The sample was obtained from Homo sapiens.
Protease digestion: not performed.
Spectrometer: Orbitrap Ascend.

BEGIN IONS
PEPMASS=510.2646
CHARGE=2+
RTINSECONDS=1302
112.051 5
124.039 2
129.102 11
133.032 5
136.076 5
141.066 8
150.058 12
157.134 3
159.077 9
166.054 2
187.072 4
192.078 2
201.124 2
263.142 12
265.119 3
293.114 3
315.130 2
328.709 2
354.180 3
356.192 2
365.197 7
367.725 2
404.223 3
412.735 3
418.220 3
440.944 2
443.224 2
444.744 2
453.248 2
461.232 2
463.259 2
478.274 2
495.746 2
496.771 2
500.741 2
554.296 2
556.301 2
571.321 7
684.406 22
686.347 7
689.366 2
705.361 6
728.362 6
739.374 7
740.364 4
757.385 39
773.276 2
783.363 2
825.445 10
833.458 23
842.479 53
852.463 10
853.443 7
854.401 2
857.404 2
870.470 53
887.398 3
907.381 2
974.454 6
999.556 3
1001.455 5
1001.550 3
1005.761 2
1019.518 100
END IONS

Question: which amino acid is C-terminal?
The residue is methionine (M).

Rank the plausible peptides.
{"GEKKNEALM": 0.99}

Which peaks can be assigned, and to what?
150.058 -> y1 +M, 263.142 -> y2 +L, 705.361 -> y6, 833.458 -> y7 +K, 187.072 -> b2 +GE, 686.347 -> b6, 757.385 -> b7 +A, 870.470 -> b8 +L, 739.374 -> b7-H2O, 740.364 -> b7-NH3, 852.463 -> b8-H2O, 853.443 -> b8-NH3, 159.077 -> a2, 842.479 -> a8, 1019.518 -> parent, 315.130 -> internal NEA, 443.224 -> internal KNEA

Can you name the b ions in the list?
b2, b6, b7 and b8.

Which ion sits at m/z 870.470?
m/z 870.470 = b8; the first 8 residues (GEKKNEAL), charge 1+.